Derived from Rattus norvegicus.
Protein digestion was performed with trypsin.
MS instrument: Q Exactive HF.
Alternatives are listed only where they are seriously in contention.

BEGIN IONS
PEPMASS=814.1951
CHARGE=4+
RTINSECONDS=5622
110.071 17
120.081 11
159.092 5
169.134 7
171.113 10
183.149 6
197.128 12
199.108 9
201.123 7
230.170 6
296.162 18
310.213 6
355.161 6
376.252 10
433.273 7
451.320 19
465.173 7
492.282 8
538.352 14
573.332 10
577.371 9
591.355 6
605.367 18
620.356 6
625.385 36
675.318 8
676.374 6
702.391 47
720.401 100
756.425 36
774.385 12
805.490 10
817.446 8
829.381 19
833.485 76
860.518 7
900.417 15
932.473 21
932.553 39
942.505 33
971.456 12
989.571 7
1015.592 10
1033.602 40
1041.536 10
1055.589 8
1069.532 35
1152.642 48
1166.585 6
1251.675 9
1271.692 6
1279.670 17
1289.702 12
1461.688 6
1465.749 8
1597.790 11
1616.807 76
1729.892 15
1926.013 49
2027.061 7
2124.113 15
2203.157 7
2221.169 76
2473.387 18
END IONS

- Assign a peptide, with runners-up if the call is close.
  1. [TMTpro]-AGWTIVTPPTPVIPDDHPLWMSSK[TMTpro] (prob. 99%)

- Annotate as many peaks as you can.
  110.071 = imm(H), 159.092 = imm(W), 169.134 = internal PV-CO, 171.113 = internal TP-CO, 197.128 = internal PV, 199.108 = internal TP, 201.123 = internal VT, 296.162 = internal TPP, 310.213 = internal PVI, 376.252 = b1, 433.273 = b2, 451.320 = y1, 465.173 = internal PDDH, 492.282 = internal PPTPV, 538.352 = y2, 591.355 = a3, 605.367 = internal PPTPVI, 625.385 = y3, 702.391 = b4-H2O, 720.401 = b4, 756.425 = y4, 805.490 = a5, 833.485 = b5, 932.553 = b6, 942.505 = y5, 1015.592 = b7-H2O, 1033.602 = b7, 1055.589 = y6, 1152.642 = y7, 1271.692 = y8-H2O, 1289.702 = y8, 1616.807 = y11, 1729.892 = y12, 1926.013 = y14, 2027.061 = y15, 2124.113 = y16, 2203.157 = y17-H2O, 2221.169 = y17